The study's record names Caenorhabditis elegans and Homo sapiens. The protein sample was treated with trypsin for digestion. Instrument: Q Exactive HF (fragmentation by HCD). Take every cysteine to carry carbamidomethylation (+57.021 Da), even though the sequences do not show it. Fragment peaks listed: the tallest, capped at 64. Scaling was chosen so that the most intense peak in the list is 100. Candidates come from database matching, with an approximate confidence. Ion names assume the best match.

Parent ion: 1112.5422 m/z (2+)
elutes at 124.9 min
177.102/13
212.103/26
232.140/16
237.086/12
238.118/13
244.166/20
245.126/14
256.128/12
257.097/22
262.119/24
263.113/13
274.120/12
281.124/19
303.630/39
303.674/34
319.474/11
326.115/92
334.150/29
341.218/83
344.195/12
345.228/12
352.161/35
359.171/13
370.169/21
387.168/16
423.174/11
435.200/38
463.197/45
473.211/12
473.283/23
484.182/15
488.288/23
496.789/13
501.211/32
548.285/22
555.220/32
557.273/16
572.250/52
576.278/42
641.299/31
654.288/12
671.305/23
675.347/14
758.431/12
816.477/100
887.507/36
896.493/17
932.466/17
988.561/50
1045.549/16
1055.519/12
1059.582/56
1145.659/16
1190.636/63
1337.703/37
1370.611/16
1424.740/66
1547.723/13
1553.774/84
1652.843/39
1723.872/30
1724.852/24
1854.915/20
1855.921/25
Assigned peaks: 212.103 b2; 232.140 y2; 238.118 PSA-H2O internal; 245.126 PF internal; 256.128 PSA internal; 274.120 AMA internal; 281.124 b3-H2O; 341.218 VQI internal; 344.195 PFV internal; 345.228 y3; 352.161 b4-H2O; 370.169 b4; 387.168 PSAM internal; 473.283 y4; 484.182 b5-NH3; 488.288 FVQI internal; 501.211 b5; 555.220 b6-NH3; 557.273 PSAMAV internal; 572.250 b6; 654.288 b7-NH3; 671.305 b7; 816.477 y7; 887.507 y8; 988.561 y9; 1055.519 y20^2; 1059.582 y10; 1190.636 y11; 1337.703 y12; 1424.740 y13; 1553.774 y14; 1652.843 y15; 1723.872 y16; 1854.915 y17; 1855.921 y17 isotope
Best match: NPSAMAVESFMATAPFVQIGR - almost certain, 99%
Molecular formula: C98H154N26O29S2
Share of listed intensity explained: 62%
Backbone bonds with an ion: 16 of 20
Protein match: Transmembrane protein 43 (TMEM43, Q9BTV4)
Position in protein: 169-189
Order not fixed by the main ion series: S3-A4, P15-V17, G20-R21